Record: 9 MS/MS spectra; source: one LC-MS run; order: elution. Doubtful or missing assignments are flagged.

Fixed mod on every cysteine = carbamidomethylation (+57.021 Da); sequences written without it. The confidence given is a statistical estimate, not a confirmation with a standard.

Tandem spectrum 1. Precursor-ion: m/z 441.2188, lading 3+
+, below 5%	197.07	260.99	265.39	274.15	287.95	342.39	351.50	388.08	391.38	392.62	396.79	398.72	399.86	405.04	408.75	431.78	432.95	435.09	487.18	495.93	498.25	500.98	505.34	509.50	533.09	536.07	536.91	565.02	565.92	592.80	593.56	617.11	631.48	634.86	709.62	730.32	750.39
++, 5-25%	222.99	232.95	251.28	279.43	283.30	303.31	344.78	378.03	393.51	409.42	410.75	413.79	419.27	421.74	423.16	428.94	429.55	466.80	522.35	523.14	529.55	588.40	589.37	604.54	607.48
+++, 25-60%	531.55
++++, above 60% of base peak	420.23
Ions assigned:
| m/z | ion |
|---|---|
| 303.31 | y2+ +RK |
| 344.78 | y6++ |
| 531.55 | y9++ +EDE |
| 505.34 | b4+ |
| 279.43 | y5-H2O++ |
| 232.95 | a2+ |
| 466.80 | y8++ or b8++ |
Best hit: M(ox)LEDEIANSRK [0.75] or something else [0.25]

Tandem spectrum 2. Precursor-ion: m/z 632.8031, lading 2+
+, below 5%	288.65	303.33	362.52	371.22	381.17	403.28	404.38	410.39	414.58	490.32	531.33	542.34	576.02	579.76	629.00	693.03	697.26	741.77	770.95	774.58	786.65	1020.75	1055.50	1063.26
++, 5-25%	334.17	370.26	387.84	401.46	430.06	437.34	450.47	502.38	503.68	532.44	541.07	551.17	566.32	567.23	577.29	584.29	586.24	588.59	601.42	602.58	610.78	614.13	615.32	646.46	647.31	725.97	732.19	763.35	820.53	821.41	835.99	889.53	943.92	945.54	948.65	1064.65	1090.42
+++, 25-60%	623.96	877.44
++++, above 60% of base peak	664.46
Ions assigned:
| m/z | ion |
|---|---|
| 303.33 | y3+ +GAR |
| 450.47 | y4+ +M(ox) |
| 551.17 | y5+ +T |
| 664.46 | y6+ +L |
| 763.35 | y7+ +V |
| 877.44 | y8+ +N |
| 948.65 | y9+ +A |
| 532.44 | y10++ +D |
| 502.38 | b5+ |
| 601.42 | b6+ +V |
| 646.46 | y6-H2O+ |
| 647.31 | y6-NH3+ |
| 370.26 | b4-H2O+ |
| 584.29 | b6-NH3+ |
| 945.54 | b9-NH3+ |
| 623.96 | prec-H2O++ |
Best hit: SNDANVLTM(ox)GAR [0.99]
Precursor error: +3.1 ppm
Bonds covered: 8 of 11
Source protein: Ribose-5-phosphate isomerase B (rpiB_2, A0A1F2PCF8)
Residues: 98-109

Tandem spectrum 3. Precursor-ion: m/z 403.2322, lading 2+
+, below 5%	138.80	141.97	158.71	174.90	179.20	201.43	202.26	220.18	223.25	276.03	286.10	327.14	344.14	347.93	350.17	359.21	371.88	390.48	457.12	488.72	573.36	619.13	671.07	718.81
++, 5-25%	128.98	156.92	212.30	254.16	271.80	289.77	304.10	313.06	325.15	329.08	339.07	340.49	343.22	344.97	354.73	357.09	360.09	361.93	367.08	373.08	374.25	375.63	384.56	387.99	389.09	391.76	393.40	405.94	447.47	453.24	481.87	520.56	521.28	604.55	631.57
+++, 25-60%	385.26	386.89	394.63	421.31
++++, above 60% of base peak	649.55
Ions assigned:
| m/z | ion |
|---|---|
| 421.31 | y3+ +FVR |
| 520.56 | y4+ +V |
| 649.55 | y5+ +E |
| 325.15 | y5++ |
| 286.10 | b3+ +GVE |
| 385.26 | b4+ +V |
| 394.63 | prec-H2O++ |
Best hit: GVEVFVR [0.65] or something else [0.35]

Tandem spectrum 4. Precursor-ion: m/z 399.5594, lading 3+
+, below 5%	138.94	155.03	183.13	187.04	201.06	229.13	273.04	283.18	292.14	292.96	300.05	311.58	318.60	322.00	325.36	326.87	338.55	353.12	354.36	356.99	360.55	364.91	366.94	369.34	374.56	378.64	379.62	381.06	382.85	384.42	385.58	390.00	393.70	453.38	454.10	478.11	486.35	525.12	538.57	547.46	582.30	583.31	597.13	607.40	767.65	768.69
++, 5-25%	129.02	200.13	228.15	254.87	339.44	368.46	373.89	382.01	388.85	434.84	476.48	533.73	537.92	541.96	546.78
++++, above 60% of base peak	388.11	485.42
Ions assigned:
| m/z | ion |
|---|---|
| 292.14 | y5++ |
| 384.42 | y7++ +AL |
| 434.84 | y8++ +T |
| 485.42 | y9++ +T |
| 541.96 | y10++ +L |
| 228.15 | b2+ +NL |
| 129.02 | y1-H2O+ |
| 200.13 | a2+ |
| 393.70 | prec-H2O+++ |
Best hit: NLTTALLEHGK [0.95]
Precursor error: +0.2 ppm
Bonds covered: 5 of 10
Source protein: Large ribosomal subunit protein bL17 (rplQ, A0A1F2PMC4)
Residues: 20-30

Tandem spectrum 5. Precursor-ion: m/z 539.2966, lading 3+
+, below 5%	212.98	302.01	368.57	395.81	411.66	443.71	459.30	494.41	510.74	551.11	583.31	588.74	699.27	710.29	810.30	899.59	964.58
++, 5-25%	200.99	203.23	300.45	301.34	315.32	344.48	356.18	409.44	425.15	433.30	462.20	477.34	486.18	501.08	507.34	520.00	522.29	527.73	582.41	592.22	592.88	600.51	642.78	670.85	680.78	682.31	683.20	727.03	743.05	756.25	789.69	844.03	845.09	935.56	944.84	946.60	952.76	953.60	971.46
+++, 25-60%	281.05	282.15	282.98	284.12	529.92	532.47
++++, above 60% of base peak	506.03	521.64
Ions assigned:
| m/z | ion |
|---|---|
| 433.30 | y4+ |
| 532.47 | y5+ +V |
| 789.69 | y8+ +GSL |
| 699.27 | b7+ |
| 971.46 | b11+ |
| 486.18 | b11++ |
| 592.22 | b13++ +LV |
| 642.78 | b14++ +T |
| 315.32 | y3-NH3+ |
| 743.05 | y16-H2O++ |
| 582.41 | b6-H2O+ |
| 953.60 | b11-H2O+ |
Best hit: IGDNSIVGAGSLVTQGK [0.90]
Precursor error: +6.3 ppm
Bonds covered: 6 of 16

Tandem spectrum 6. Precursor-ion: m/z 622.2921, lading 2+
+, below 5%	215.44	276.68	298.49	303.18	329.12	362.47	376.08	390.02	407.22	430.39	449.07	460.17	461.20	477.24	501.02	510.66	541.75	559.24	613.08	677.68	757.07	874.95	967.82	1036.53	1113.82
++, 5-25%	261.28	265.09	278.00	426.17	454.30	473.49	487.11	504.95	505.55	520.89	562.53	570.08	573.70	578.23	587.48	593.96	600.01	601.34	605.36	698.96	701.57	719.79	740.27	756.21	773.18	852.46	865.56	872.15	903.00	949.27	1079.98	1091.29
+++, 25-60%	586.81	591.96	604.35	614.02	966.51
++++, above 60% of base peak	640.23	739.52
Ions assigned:
| m/z | ion |
|---|---|
| 454.30 | y3+ +FCK |
| 640.23 | y5+ +GE |
| 739.52 | y6+ +V |
| 852.46 | y7+ +L |
| 966.51 | y8+ +N |
| 604.35 | b5+ |
| 477.24 | a4+ |
| 605.36 | b5+ iso1 |
Best hit: YNNLVGEFCK [0.90]
Precursor error: -0.5 ppm
Bonds covered: 5 of 9

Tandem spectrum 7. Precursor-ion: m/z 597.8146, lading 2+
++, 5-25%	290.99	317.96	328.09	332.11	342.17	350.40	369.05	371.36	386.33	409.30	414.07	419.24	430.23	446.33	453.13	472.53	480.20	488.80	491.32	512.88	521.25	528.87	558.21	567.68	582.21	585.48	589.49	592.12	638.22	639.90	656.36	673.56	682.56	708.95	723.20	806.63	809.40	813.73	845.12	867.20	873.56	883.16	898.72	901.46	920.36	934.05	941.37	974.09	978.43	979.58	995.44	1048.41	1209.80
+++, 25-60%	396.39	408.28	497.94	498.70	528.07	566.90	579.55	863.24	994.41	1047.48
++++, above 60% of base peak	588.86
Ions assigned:
| m/z | ion |
|---|---|
| 408.28 | y3+ +NM(ox)K |
| 521.25 | y4+ +L |
| 592.12 | y5+ +A |
| 806.63 | y7+ +TI |
| 863.24 | y8+ +G |
| 994.41 | y9+ +M |
| 497.94 | y9++ |
| 332.11 | b3+ +SIM |
| 901.46 | b9+ |
| 371.36 | b4-H2O+ |
| 656.36 | b7-H2O+ |
| 588.86 | prec-H2O++ |
| 409.30 | y3+ iso1 |
| 995.44 | y9+ iso1 |
Best hit: SIMGTIALNM(ox)K [0.95]
Precursor error: -0.1 ppm
Bonds covered: 7 of 10
Source protein: Phosphocarrier protein HPr (ptsH, A0A136WFL5)
Residues: 44-54

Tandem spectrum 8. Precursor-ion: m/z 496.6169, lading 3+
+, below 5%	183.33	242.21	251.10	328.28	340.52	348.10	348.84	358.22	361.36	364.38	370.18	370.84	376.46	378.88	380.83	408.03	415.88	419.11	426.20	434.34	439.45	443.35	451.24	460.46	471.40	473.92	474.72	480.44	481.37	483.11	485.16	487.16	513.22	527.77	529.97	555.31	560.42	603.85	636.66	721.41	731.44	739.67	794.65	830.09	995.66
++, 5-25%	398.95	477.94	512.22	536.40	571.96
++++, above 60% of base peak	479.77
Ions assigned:
| m/z | ion |
|---|---|
| 361.36 | y3+ +LTK |
| 731.44 | y6+ +QEL |
| 415.88 | y7++ +V |
| 479.77 | y8++ +K |
| 536.40 | y9++ +L |
| 571.96 | y10++ +A |
| 636.66 | y11++ +E |
| 443.35 | b8++ |
| 328.28 | b3-H2O+ |
| 512.22 | b5-H2O+ |
| 555.31 | b10-H2O++ |
| 513.22 | b5-H2O+ iso1 |
Best hit: ESEALKVQELLTK [0.99]
Precursor error: +3.1 ppm
Bonds covered: 8 of 12

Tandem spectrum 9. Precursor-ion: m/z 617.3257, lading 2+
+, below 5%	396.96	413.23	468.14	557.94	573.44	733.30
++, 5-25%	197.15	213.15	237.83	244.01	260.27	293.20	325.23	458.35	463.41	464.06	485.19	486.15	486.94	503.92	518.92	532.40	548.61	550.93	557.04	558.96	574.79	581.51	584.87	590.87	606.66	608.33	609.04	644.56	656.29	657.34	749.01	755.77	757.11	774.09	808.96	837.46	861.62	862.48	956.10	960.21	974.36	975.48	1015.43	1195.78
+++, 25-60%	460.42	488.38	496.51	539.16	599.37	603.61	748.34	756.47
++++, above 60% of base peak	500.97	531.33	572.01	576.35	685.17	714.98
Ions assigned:
| m/z | ion |
|---|---|
| 260.27 | y2+ +LK |
| 460.42 | y4+ +AE |
| 531.33 | y5+ +A |
| 644.56 | y6+ +I |
| 488.38 | y9++ +LM(ox)A |
| 518.92 | b4+ |
| 974.36 | b9+ |
| 500.97 | b4-H2O+ |
| 685.17 | b6-H2O+ |
| 608.33 | prec-H2O++ |
| 609.04 | prec-NH3++ |
| 532.40 | y5+ iso1 |
Best hit: EELM(ox)AIAAELK [0.99]
Precursor error: +3.7 ppm
Bonds covered: 6 of 10
Source protein: Diol dehydratase small subunit (pduE, A0A1F2PGS5)
Residues: 128-138

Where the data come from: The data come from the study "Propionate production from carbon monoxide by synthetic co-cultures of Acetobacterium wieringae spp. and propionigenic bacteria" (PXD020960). The study covers Acetobacterium wieringae and Anaerotignum neopropionicum DSM 3847. Cell pellets lysed in SDS buffer with sonication; 60 µg protein run shortly on SDS-PAGE, lane cut into four slices, reduced, alkylated, in-gel trypsin digested, C18 cleanup; nanoLC C18 reversed phase, LTQ-Orbitrap XL positive mode, data-dependent CID MS/MS, label-free quantitation. Conditions of this sample: strain: Acetobacterium wieringae strain JM + Anaerotignum neopropionicum DSM 3847; material: cell pellet; treatment: carbon monoxide with 20 mM acetate; medium: basal medium with 1 mM formate, 0.1 g/L yeast extract, 20 mM acetate, CO/N2/CO2 (50:30:20) headspace; time: day 15; extract: SDS lysate, in-gel trypsin digest; fraction: gel slice 4. The enzyme used for digestion was trypsin. Fragmentation type: CID. Fragment m/z values are accurate only to about 0.5.